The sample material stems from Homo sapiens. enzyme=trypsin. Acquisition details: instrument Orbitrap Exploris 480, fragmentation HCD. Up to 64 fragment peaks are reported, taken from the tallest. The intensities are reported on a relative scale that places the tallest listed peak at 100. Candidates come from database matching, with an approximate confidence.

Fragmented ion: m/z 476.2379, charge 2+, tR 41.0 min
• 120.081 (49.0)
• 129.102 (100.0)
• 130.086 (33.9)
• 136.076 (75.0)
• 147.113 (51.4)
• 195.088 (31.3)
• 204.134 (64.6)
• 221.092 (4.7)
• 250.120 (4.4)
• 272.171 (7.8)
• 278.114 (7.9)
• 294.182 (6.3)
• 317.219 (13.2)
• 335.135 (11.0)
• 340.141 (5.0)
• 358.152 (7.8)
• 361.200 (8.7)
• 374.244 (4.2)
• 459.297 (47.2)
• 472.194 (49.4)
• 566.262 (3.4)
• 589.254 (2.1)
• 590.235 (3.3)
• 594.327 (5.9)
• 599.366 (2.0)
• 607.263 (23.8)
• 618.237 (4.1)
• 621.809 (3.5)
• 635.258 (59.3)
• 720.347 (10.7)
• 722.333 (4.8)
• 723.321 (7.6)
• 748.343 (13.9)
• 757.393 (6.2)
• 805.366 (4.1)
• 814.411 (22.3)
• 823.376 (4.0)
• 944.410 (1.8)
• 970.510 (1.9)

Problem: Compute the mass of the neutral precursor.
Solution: Mass (neutral) 950.461 Da, computed as (m/z − 1.00728) × 2.

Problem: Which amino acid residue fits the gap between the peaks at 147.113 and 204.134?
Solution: The gap comes to 57.021. The residue that fits is glycine (G), residue mass 57.021.

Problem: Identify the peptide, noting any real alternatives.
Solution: HGYNYLGK
Assignment confidence: secure, 99%
Next best: none found

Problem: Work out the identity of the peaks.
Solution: 129.102 [y1-H2O]; 136.076 [immonium Y]; 204.134 [y2]; 635.258 [b5]; 147.113 [y1]; 472.194 [b4]; 130.086 [y1-NH3]; 195.088 [b2]; 607.263 [a5]; 814.411 [y7]; 748.343 [b6]; 317.219 [y3]; 335.135 [internal GYN]; 720.347 [a6]; 278.114 [internal YN]; 358.152 [b3]; 757.393 [y6]; 594.327 [y5]; 340.141 [b3-H2O]; 221.092 [internal GY]; 250.120 [internal YN-CO]; 805.366 [b7]; 618.237 [b5-NH3]

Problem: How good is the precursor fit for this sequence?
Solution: From the calculated m/z, 476.2378, an error of +0.2 ppm follows.

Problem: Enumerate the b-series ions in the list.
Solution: b2, b3, b4, b5, b6 and b7.